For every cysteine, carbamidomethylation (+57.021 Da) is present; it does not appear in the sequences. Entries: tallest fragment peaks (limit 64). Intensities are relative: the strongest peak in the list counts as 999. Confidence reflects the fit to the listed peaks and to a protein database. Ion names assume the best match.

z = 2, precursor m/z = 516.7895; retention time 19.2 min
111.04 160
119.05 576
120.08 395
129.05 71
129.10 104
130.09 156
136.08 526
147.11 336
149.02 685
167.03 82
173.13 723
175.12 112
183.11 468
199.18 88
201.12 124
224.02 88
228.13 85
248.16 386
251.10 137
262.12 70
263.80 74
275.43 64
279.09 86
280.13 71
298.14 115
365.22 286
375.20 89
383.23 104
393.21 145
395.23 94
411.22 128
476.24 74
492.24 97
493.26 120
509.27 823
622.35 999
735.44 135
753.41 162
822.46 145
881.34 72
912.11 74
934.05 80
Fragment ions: 147.11 -> y1 +K, 248.16 -> y2 +T, 395.23 -> y3 +F, 509.27 -> y4 +N, 622.35 -> y5 +I, 735.44 -> y6 +L, 822.46 -> y7 +S, 298.14 -> b3 +(pyro)-QVS, 411.22 -> b4 +L, 129.10 -> y1-H2O, 130.09 -> y1-NH3, 492.24 -> y4-NH3, 280.13 -> b3-H2O, 393.21 -> b4-H2O, 183.11 -> a2, 383.23 -> a4, 173.13 -> internal SL-CO, 201.12 -> internal SL, 228.13 -> internal IN, 262.12 -> internal NF, 375.20 -> internal INF, 476.24 -> internal INFT, 120.08 -> immonium F
Proposed peptide: (pyro)-QVSLINFTK (confidence 99%)
Modified residues: cyclisation to pyroglutamate on the N-terminus; Precursor mass error: -0.7 ppm; Intensity explained: 62%; Bonds covered: 7 of 8; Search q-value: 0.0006; Taxon: Dictyostelium discoideum; Stretches of unproven order: Q1-V2

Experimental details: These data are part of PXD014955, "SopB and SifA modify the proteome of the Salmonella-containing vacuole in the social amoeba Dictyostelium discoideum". The study covers Dictyostelium discoideum and Salmonella enterica subsp. enterica serovar Typhimurium str. 14028S. Proteolysis was carried out with trypsin. Fragment spectra were generated by HCD and measured on Q Exactive.